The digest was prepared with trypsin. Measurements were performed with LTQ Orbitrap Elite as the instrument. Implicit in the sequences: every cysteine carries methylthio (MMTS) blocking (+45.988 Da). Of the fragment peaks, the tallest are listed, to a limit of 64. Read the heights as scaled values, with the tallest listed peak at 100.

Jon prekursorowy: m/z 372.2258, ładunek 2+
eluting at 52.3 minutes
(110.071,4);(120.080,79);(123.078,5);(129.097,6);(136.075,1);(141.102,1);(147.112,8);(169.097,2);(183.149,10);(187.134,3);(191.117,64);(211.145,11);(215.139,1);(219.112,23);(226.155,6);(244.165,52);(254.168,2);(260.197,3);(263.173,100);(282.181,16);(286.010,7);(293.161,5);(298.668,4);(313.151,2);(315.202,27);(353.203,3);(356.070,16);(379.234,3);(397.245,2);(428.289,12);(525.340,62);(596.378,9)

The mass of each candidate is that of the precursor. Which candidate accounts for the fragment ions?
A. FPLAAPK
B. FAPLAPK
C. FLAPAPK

Candidate B. The b and y ion matches total 4 for A, 8 for B and 4 for C.

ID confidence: almost certain, 99%
Peak assignments:
  120.08 imm(F)
  141.10 AP-CO internal
  147.11 y1
  169.10 AP internal
  183.15 PL-CO internal
  191.12 a2
  211.15 PL internal
  219.11 b2
  226.16 y2-H2O
  244.17 y2
  263.17 y5++
  282.18 APL internal
  315.20 y3
  379.23 PLAP internal
  428.29 y4
  525.34 y5
  596.38 y6